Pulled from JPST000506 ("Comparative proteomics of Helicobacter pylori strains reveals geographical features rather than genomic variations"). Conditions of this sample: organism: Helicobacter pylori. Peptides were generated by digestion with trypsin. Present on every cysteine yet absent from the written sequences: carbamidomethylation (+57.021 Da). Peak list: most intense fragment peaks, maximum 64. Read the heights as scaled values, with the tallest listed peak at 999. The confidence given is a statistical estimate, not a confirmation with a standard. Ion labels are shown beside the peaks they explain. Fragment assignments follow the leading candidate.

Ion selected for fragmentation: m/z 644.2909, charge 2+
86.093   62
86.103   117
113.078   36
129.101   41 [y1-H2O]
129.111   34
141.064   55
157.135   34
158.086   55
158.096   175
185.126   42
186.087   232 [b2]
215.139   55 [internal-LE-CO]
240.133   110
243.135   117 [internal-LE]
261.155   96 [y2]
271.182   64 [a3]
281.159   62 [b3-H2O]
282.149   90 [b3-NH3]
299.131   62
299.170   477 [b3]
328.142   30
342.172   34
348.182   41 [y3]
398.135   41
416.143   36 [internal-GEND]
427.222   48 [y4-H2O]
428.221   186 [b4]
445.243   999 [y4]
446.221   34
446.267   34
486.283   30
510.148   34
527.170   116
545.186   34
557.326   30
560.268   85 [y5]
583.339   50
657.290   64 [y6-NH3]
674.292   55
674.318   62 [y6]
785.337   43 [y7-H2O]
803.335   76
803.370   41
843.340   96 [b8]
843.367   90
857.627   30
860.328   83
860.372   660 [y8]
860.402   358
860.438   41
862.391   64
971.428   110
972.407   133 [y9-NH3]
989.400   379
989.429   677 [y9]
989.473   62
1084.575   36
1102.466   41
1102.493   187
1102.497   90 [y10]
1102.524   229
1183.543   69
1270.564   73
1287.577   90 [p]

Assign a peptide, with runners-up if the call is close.
NALEGENDPSNK 99%

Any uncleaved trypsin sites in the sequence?
Missed cleavages: none.

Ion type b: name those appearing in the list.
b2, b3, b4 and b8.

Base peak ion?
m/z 445.243 corresponds to y4, i.e. the last 4 residues (PSNK), charge 1+.